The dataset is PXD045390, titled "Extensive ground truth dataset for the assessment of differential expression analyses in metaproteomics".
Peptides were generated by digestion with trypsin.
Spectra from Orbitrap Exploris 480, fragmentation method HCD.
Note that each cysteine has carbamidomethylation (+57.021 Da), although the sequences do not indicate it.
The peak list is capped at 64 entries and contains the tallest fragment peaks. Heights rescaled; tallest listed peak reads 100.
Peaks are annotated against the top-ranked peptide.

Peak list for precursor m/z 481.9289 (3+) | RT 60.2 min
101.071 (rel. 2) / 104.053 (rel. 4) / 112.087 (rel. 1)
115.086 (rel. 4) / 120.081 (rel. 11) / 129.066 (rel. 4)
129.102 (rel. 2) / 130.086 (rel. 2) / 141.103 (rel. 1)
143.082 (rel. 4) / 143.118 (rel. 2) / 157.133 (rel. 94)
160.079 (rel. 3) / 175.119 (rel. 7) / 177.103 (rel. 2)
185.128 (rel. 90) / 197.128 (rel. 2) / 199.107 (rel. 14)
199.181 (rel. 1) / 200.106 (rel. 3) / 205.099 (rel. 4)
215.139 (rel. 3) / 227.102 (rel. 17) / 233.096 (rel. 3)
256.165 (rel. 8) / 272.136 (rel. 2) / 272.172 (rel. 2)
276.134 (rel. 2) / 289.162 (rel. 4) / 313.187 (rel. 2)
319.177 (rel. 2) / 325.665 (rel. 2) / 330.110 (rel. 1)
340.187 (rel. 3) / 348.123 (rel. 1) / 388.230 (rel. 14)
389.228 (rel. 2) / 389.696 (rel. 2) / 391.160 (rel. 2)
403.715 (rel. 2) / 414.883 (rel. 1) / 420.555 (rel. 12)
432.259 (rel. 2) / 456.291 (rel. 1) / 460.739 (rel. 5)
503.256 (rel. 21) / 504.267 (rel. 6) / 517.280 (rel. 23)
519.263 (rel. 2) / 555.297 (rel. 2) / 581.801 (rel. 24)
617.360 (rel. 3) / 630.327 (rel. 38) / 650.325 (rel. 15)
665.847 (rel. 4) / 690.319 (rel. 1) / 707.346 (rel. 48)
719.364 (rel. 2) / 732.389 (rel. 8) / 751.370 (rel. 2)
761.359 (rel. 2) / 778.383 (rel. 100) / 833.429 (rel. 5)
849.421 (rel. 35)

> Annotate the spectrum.
175.12 [y1 +R] | 272.17 [y2 +P] | 403.72 [y7^2+] | 460.74 [y8^2+ +N] | 517.28 [y9^2+ +L] | 581.80 [y10^2+ +E] | 630.33 [y11^2+ +P] | 420.56 [y11^3+] | 665.85 [y12^2+ +A] | 185.13 [b2 +LA] | 555.30 [y5-17] | 157.13 [a2] | 199.11 [PE-28 internal] | 227.10 [PE internal] | 340.19 [PEL internal] | 112.09 [imm(R-17)] | 120.08 [imm(F)]

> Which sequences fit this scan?
LAPELNSFSGRPR, probability 99%
Further peaks fit a co-eluting peptide: LAAGFDVNR [z=2] - 256.17 [b3] | 289.16 [y2] | 313.19 [b4] | 388.23 [y3] | 503.26 [y4] | 650.33 [y5] | 707.35 [y6] | 778.38 [y7] | 849.42 [y8]